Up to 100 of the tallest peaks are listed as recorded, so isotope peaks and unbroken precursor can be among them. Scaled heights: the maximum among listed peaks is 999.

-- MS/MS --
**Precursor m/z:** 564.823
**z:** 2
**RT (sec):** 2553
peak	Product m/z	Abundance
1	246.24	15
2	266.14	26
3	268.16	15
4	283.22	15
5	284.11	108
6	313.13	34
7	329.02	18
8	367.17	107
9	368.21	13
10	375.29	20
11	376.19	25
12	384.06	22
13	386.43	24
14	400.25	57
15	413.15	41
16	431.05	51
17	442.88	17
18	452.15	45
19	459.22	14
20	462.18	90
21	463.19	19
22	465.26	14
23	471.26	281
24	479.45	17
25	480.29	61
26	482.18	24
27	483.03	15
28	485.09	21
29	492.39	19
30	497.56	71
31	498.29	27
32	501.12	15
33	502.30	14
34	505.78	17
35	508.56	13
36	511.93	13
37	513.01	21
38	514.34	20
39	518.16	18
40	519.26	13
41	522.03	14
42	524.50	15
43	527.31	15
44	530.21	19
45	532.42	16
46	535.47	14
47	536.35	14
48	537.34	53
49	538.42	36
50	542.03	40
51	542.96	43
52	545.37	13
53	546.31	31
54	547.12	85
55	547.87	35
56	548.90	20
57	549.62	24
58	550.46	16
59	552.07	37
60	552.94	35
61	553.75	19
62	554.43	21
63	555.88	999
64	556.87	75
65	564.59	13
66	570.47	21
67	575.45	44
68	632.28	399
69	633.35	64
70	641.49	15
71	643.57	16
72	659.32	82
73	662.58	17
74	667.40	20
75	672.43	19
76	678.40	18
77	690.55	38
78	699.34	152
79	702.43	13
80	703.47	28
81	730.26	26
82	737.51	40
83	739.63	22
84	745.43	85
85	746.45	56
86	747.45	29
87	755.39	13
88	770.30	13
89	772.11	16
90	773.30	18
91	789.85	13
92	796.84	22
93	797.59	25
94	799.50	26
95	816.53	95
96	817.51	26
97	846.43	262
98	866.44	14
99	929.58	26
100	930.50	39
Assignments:
* 555.88 = prec-H2O 2+
* 632.28 = y6
* 367.17 = b4-NH3
* 816.53 = y8
* 462.18 = y4
* 745.43 = y7
* 633.35 = y6 13C
* 480.29 = b5-NH3
* 537.34 = b6-NH3
* 575.45 = y5
* 737.51 = b8-NH3
* 313.13 = b3
* 799.50 = y8-NH3
* 929.58 = y9
* 817.51 = y8 13C
* 554.43 = b6
* 667.40 = b7
* 463.19 = y4 13C
* 368.21 = b4-NH3 13C
Leading candidate: QAIAIGLSEAR
Certainty: high, 99%
Runners-up: n/a
Calculated monoisotopic mass: 1127.6299 Da
Share of listed intensity explained: 45%
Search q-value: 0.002
Measured neutral mass: 1127.631 Da
Residues the ladder does not order: Q1-A2, S8-R11

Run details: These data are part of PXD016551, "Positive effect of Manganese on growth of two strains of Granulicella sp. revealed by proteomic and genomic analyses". Sample organism: Granulicella sp. Sample details: strain: 5B5; genome: CP046444; material: cells (cytosolic protein extract); time: day 4 of growth; medium: PSYL5 medium. Digestion: trypsin. Spectra were recorded on LTQ Orbitrap Velos using CID fragmentation. The fragment scans are low resolution (about ±0.5 m/z).